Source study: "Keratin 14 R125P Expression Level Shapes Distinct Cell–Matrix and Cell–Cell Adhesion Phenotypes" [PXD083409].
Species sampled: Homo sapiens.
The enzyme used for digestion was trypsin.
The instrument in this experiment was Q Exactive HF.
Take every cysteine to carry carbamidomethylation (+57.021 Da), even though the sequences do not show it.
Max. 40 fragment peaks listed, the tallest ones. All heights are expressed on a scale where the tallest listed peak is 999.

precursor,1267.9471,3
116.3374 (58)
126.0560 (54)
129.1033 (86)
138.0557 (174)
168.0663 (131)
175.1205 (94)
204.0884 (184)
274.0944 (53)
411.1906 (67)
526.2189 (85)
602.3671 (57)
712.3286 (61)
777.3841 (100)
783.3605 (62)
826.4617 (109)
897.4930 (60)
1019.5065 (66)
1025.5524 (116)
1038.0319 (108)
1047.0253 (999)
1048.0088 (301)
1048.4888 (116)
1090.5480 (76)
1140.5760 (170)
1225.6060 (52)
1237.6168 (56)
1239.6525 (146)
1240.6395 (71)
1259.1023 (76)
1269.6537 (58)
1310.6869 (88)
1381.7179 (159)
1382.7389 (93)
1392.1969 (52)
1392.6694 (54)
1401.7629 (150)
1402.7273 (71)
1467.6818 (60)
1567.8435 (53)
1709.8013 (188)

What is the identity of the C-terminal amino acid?
The residue is arginine (R).

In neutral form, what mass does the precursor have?
The calculation (m/z − 1.00728) × 3 returns 3800.819 Da.

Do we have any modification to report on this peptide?
Modifications to report: none.

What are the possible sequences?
{"YKEENIELAFDDLEPPTDDSVAAVDQASHQSLVR": 0.99}

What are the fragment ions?
ion	m/z
y20++	1047.03
b14+	1709.80
y10+	1140.58
y13+	1381.72
y11+	1239.65
y9+	1025.55
y7+	826.46
y20-H2O++	1038.03
b6+	777.38
y1+	175.12
y12+	1310.69
int. PPTDD	526.22
b9+	1090.55
int. PPTD	411.19
b8+	1019.51
y8+	897.49
b12+	1467.68
y5+	602.37
b10+	1237.62
y15+	1567.84
y23++	1225.61

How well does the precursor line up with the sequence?
The expected m/z is 1267.9412, making the error +4.7 ppm.

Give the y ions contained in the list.
y1, y5, y7, y8, y9, y10, y11, y12, y13, y15, y20 and y23.